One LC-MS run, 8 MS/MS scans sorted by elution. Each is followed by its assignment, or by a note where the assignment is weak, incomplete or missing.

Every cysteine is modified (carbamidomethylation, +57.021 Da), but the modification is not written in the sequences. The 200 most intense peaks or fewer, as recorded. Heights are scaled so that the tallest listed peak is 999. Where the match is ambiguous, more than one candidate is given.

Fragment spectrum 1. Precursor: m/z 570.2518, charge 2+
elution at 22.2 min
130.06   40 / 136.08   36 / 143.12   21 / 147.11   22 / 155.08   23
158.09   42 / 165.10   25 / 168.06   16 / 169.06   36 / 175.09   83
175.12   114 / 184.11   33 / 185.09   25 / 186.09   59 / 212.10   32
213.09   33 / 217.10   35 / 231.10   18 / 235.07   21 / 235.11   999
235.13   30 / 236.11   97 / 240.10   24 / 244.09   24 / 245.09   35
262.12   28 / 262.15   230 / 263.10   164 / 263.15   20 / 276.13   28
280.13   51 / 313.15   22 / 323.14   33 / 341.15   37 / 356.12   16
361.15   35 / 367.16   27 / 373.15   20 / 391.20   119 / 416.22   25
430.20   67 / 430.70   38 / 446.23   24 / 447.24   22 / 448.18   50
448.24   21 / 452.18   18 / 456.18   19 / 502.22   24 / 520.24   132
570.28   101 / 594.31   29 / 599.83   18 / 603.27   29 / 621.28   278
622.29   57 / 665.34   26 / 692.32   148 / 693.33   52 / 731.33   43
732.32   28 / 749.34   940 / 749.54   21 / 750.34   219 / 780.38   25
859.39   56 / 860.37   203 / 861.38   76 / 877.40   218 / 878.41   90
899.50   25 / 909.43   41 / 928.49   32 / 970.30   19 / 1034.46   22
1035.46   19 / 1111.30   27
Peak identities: y1 (175.12), y2 (262.15), y3 (391.20), y4 (520.24), y5 (621.28), y6 (692.32), y7 (749.34), y8 (877.40), b2 (263.10), b4 (448.18), y1-NH3 (158.09), y4-H2O (502.22), y5-H2O (603.27), y7-H2O (731.33), y8-H2O (859.39), y8-NH3 (860.37), y8-H2O^2 (430.20), b2-H2O (245.09), b3-H2O (373.15), a2 (235.11), int. QG (186.09), int. TE-H2O (213.09), int. TE (231.10), a2 13C (236.11), y2 13C (263.15), y8-H2O^2 13C (430.70), y5 13C (622.29), y6 13C (693.33), y7 13C (750.34), y8-NH3 13C (861.38), y8 13C (878.41)
Best candidate: DFQGATEESR
Assignment confidence: confident, 99%
Modified residues: none | Chemical formula: C46H70N14O20 | Specificity: one end was not made by the enzyme | Residues whose order the peaks leave open: D1-F2

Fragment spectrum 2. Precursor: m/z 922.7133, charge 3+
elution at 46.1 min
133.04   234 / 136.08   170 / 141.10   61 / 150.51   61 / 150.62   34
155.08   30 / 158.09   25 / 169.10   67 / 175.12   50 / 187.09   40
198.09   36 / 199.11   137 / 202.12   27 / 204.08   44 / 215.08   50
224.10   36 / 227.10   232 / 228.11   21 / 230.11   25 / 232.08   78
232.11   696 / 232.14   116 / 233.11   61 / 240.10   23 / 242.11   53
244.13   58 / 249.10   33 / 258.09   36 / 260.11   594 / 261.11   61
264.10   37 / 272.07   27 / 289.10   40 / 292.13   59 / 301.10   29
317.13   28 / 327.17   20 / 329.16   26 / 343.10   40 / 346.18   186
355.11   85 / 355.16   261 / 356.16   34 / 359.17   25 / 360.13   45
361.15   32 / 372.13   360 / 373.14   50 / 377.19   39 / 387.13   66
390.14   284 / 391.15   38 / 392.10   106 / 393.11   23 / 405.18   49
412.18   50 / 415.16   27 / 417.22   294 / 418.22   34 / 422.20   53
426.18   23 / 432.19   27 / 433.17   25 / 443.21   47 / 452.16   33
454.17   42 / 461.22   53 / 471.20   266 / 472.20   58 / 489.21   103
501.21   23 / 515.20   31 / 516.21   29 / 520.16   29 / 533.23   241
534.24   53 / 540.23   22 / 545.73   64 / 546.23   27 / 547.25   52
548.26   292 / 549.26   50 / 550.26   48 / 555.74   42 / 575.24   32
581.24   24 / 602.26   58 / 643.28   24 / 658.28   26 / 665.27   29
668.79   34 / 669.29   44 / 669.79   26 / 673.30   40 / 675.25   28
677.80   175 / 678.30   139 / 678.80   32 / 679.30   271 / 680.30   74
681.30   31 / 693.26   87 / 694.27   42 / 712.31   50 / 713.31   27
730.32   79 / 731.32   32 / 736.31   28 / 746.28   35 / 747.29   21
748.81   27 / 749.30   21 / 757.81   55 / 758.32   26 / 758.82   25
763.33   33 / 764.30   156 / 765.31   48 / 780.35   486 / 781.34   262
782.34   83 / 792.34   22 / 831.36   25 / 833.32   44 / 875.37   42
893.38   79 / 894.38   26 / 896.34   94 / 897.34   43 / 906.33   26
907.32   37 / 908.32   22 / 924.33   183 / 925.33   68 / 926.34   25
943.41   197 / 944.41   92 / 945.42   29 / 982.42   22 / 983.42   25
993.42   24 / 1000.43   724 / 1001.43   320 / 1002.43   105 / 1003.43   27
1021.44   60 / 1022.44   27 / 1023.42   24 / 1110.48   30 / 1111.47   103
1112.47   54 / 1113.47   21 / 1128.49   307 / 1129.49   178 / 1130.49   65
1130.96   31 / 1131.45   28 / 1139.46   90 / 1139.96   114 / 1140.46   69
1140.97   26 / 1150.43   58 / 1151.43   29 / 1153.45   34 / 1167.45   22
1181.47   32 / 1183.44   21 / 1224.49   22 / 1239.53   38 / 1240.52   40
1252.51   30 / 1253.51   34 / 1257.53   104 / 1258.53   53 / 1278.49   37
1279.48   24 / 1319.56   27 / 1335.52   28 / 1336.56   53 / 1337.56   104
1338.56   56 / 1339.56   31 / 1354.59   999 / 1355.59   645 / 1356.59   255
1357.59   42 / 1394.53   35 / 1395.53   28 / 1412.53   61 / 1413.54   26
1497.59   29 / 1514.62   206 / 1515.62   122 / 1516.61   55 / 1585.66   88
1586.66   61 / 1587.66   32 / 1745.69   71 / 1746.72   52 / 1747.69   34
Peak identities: no assignments
Best candidate: unidentified

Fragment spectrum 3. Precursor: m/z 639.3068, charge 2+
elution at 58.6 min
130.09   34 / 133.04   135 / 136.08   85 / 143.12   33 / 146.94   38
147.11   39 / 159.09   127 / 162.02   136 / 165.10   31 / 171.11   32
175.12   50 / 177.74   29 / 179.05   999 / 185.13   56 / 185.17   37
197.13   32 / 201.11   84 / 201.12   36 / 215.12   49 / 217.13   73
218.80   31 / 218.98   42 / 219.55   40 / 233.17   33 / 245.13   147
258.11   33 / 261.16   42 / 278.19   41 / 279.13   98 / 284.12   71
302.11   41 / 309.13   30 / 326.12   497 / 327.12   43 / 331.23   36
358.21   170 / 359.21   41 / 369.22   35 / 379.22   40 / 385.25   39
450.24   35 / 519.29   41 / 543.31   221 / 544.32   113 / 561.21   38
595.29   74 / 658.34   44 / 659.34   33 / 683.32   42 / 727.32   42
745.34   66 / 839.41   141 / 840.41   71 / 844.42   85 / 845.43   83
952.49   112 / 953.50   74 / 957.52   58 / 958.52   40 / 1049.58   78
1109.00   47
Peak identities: y1 (179.05), y2 (326.12), y5 (683.32), b5 (595.29), b7 (839.41), b8 (952.49), int. PFL (358.21), imm(C(cam)) (133.04), y2 13C (327.12), int. PFL 13C (359.21), b7 13C (840.41), b8 13C (953.50)
Best candidate: KFSTMPFLFC
Assignment confidence: leaning, 70%

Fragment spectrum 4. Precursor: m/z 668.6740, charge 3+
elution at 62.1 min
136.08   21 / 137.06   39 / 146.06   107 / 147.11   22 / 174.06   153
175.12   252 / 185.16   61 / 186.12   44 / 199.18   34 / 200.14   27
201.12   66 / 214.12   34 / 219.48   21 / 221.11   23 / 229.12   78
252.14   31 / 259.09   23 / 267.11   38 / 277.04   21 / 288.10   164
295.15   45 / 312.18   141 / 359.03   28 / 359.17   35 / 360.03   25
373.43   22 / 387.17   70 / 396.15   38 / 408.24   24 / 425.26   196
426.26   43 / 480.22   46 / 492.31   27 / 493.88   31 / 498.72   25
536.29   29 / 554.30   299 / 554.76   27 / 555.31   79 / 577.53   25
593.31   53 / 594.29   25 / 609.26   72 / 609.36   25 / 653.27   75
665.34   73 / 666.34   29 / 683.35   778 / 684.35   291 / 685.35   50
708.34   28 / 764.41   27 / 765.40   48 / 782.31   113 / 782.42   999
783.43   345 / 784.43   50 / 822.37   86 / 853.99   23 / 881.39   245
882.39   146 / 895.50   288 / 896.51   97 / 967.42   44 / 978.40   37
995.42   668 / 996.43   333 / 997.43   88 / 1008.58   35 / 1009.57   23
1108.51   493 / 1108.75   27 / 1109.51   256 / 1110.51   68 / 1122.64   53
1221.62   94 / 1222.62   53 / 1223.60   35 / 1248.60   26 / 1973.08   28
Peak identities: no assignments
Best candidate: unknown

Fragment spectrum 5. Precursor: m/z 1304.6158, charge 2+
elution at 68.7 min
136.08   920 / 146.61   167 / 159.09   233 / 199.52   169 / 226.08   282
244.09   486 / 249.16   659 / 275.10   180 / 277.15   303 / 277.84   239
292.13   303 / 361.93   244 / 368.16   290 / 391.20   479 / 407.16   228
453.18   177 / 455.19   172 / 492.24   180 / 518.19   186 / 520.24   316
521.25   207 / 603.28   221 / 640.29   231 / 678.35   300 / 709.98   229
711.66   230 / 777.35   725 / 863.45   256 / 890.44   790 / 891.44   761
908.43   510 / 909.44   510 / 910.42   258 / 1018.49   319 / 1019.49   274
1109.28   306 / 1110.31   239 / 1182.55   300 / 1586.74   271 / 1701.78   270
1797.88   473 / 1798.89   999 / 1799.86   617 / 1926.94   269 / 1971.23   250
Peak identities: y2 (368.16), y3 (455.19), y16 (1797.88), b2 (277.15), b3 (391.20), b4 (520.24), a2 (249.16), a4 (492.24), int. DAG (244.09), int. YGA (292.13), int. NEY (407.16), imm(Y) (136.08), imm(W) (159.09), b4 13C (521.25), y16 13C (1798.89)
Best candidate: YLNEYGAPDAGGLEHIPLGWSYW
Assignment confidence: fairly confident, 90%
Modified residues: none | Chemical formula: C124H166N28O35 | Organism: Mus musculus | Specificity: one end was not made by the enzyme | Residues whose order the peaks leave open: Y1-L2, Y5-A7, P8-W20, Y22-W23

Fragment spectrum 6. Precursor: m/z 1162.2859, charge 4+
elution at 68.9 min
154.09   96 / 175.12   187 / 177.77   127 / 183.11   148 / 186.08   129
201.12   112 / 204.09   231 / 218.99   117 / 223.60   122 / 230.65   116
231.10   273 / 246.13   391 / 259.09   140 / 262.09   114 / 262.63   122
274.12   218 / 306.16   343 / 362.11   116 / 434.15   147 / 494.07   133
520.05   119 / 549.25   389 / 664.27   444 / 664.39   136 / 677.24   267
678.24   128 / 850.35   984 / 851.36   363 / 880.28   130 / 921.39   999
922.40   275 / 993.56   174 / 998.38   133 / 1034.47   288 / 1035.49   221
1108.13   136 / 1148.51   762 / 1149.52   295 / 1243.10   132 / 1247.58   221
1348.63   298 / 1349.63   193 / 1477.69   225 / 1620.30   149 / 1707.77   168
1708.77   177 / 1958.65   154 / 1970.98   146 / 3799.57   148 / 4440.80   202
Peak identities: y1 (175.12), y2 (306.16), y4 (549.25), y5 (664.27), y6 (850.35), y7 (921.39), y8 (1034.47), y9 (1148.51), y10 (1247.58), y11 (1348.63), y12 (1477.69), y14 (1707.77), b2 (274.12), b3 (434.15), b5 (677.24), b8 (998.38), a2 (246.13), int. VT-H2O (183.11), int. VT (201.12), int. TE (231.10), int. EE (259.09), b5 13C (678.24), y6 13C (851.36), y9 13C (1149.52), y11 13C (1349.63), y14 13C (1708.77)
Best candidate: CICNEGYTGIDCSEVSPPKDLIVTEVTEETVNLAWDNEMR as its M+2 isotope
Assignment confidence: fairly confident, 90%
Modified residues: only the fixed ones | Chemical formula: C195H307N51O72S4 | Organism: Mus musculus | Residues whose order the peaks leave open: C1-I2, N4-E5, G6-T8, G9-V26, T27-E28, N37-E38

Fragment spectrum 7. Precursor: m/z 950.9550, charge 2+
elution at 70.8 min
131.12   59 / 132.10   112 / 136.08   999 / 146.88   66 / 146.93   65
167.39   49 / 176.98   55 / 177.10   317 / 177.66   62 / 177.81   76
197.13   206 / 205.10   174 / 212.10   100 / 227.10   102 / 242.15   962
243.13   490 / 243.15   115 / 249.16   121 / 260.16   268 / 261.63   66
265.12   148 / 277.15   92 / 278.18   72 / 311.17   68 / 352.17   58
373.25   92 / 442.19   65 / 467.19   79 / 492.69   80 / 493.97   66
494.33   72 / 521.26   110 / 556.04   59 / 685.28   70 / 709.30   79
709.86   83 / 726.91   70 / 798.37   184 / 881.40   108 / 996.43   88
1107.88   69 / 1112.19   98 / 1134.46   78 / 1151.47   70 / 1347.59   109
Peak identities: y1 (132.10), y2 (260.16), y3 (373.25), b2 (205.10), b3 (352.17), b4 (467.19), b10 (1151.47), y2-H2O (242.15), y2-NH3 (243.13), b10-NH3 (1134.46), b12-H2O (1347.59), a2 (177.10), int. PN (212.10), int. YL-CO (249.16), int. TY (265.12), int. YL (277.15), int. PNTEEN (685.28), imm(Y) (136.08), y2-H2O 13C (243.15)
Best candidate: GFFDPNTEENLTYLQL
Assignment confidence: fairly confident, 90%
Modified residues: none | Chemical formula: C87H125N19O29 | Specificity: one end was not made by the enzyme | Residues whose order the peaks leave open: G1-F2, P5-N10, L11-Y13

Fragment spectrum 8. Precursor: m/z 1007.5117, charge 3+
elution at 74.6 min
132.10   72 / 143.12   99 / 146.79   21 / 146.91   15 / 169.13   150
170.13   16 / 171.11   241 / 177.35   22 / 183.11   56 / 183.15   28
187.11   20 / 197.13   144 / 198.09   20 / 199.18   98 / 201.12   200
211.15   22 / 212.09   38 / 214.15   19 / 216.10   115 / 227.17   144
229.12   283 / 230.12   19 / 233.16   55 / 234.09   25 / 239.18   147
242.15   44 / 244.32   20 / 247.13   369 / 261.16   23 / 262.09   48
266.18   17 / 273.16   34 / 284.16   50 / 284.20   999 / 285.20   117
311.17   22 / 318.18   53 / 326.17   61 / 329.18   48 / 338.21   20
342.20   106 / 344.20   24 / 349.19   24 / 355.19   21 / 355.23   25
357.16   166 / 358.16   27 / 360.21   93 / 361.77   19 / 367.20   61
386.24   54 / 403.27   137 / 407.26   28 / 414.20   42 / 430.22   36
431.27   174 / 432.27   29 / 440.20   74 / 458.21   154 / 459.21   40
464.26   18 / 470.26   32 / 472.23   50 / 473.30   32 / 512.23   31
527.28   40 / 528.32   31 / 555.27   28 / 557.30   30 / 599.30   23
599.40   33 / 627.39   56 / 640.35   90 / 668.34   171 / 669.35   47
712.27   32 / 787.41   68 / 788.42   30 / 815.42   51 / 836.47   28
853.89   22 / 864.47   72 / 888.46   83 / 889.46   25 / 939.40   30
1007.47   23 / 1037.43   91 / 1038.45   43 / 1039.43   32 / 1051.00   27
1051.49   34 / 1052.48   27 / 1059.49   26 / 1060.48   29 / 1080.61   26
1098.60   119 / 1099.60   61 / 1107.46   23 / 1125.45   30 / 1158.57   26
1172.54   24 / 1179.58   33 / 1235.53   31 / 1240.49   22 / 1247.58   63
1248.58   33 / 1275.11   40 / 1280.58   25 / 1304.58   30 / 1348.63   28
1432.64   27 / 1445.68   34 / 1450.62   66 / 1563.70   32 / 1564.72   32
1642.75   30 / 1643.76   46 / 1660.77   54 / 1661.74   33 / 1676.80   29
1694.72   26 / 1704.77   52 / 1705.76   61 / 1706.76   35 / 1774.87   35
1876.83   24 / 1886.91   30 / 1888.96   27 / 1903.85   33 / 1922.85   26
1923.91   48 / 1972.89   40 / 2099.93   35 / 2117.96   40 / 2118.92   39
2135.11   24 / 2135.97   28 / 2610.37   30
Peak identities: y1 (132.10), y2 (247.13), y3 (360.21), y4 (473.30), b2 (171.11), b3 (284.20), b4 (431.27), b5 (528.32), b6 (627.39), b7 (787.41), b8 (888.46), b10 (1098.60), y2-H2O (229.12), y3-H2O (342.20), y11-H2O (1280.58), b3-H2O (266.18), a2 (143.12), a4 (403.27), int. SQL-H2O (311.17), int. PVE (326.17), int. SQL (329.18), int. FPV (344.20), int. QLL (355.23), int. PVC (357.16), int. PLPV (407.26), int. PTSQ (414.20), int. PVCT (458.21), int. QLLD (470.26), int. PVEGE (512.23), int. PTSQL (527.28), int. PVCTPL (668.34), y2-H2O 13C (230.12), b3 13C (285.20), int. PVC 13C (358.16), b4 13C (432.27), int. PVCT 13C (459.21), int. PVCTPL 13C (669.35), b7 13C (788.42), b8 13C (889.46), b10 13C (1099.60)
Best candidate: GLLFPVCTPLPVEGELCHDPTSQLLDL
Assignment confidence: fairly confident, 90%
Modified residues: only the fixed ones | Chemical formula: C135H214N32O42S2 | Organism: Mus musculus | Specificity: one end was not made by the enzyme | Residues whose order the peaks leave open: G1-L2, P9-L10, P11-Q23

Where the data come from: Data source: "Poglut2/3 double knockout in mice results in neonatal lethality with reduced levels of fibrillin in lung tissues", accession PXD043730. Species of origin: Mus musculus. Protease used: trypsin. The instrument was Q Exactive, and the fragmentation method was HCD.